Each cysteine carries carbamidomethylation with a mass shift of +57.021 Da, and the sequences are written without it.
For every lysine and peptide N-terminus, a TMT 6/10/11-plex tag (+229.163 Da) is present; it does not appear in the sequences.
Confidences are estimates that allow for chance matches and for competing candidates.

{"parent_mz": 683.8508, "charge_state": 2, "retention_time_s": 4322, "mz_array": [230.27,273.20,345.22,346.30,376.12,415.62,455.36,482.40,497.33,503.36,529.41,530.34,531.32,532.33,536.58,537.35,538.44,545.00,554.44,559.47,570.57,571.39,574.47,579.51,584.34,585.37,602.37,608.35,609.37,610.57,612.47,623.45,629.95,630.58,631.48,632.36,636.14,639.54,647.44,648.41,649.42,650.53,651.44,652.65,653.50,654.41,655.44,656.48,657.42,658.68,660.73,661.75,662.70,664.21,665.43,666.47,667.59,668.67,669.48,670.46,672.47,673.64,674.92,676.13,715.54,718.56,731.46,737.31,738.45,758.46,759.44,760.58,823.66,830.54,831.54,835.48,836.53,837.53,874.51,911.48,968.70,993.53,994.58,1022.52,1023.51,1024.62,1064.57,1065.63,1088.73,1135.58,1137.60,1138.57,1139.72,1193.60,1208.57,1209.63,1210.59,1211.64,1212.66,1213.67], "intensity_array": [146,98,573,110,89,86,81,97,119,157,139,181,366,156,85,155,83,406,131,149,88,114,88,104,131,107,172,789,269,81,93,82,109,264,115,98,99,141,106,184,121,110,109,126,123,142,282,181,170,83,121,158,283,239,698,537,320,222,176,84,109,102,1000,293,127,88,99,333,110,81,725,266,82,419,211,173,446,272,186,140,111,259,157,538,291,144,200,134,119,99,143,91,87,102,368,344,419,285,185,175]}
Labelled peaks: y_5 537.35, y_6 608.35, y_7 737.31, y_8 836.53, y_9 1022.52, b_1 345.22, b_2 531.32, b_4 759.44, b_5 830.54, b_6 993.53, b_7 1064.57, b_8 1135.58, b_3-H2O 612.47, a_2 503.36, a_3 602.37, a_4 731.46, precursor-H2O 2+ 674.92, b_2 isotope 532.33, y_6 isotope 609.37, y_7 isotope 738.45, b_4 isotope 760.58, b_5 isotope 831.54, y_8 isotope 837.53, b_6 isotope 994.58, y_9 isotope 1023.51, b_7 isotope 1065.63
Putative peptide: DWVEAYAAGR
Reliability: 99%
Mods: only the fixed ones
Elemental formula: C59[13C]4H92N15[15N]O18
Calculated monoisotopic mass: 1365.6880 Da
Bond coverage: 8 of 9
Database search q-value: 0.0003
Neutral mass: 1365.687 Da

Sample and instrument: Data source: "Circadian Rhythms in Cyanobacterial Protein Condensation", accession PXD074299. Species sampled: Synechococcus elongatus PCC 7942 = FACHB-805. Experimental condition: strain: PCC 7942; time: dawn; extract: insoluble pellet fraction. Proteins were digested with trypsin. MS2 spectra: CID, acquired on Orbitrap Fusion Lumos. The fragment scans are low resolution (about ±0.5 m/z).